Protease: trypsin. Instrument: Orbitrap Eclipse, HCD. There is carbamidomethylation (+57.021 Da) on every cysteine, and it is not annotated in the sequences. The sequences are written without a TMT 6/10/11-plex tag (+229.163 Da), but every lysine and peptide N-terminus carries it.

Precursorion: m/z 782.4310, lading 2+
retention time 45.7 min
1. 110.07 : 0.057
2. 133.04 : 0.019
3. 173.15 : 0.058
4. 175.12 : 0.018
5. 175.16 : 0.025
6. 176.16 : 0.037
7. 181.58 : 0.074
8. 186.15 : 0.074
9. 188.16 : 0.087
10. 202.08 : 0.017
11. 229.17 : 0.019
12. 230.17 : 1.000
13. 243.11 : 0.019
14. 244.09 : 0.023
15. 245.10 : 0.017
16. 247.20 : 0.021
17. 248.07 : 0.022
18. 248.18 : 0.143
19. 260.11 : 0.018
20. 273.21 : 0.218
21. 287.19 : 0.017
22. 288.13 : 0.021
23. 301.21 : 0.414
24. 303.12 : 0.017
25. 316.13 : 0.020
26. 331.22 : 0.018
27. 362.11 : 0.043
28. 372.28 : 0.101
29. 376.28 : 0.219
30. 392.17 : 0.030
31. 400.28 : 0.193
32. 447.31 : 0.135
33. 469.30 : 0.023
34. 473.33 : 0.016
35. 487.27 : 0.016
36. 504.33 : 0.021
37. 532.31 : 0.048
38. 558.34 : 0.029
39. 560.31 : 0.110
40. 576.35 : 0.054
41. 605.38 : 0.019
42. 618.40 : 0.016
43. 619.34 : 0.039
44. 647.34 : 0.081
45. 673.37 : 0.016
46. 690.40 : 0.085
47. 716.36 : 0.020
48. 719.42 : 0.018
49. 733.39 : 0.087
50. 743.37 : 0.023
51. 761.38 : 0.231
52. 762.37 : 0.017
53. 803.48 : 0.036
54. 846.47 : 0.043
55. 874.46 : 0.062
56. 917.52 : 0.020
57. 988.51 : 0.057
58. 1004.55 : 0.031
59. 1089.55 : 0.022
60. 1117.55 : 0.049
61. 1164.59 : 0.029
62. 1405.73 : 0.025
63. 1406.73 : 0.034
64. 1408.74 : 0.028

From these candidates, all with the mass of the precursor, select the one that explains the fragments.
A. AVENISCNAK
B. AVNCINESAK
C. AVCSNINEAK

C. b and y ions matched in the spectrum: 6 for A, 6 for B and 16 for C.

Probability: 99%
Fragment assignments: 230.17 whole tag, 301.21 b1, 761.38 b5, 376.28 y1, 273.21 a1, 400.28 b2, 447.31 y2, 560.31 b3, 372.28 a2, 733.39 a5, 690.40 y4, 647.34 b4, 874.46 b6, 988.51 b7, 576.35 y3, 1117.55 b8, 532.31 a3, 846.47 a6, 362.11 internal-CSN, 619.34 a4, 803.48 y5, 1004.55 y7, 558.34 y3-H2O, 1164.59 y8, 743.37 b5-H2O, 244.09 internal-NE, 248.07 internal-CS, 1089.55 a8, 917.52 y6, 133.04 Imm-C(cam), 260.11 internal-VC, 202.08 internal-SN, 673.37 y4-NH3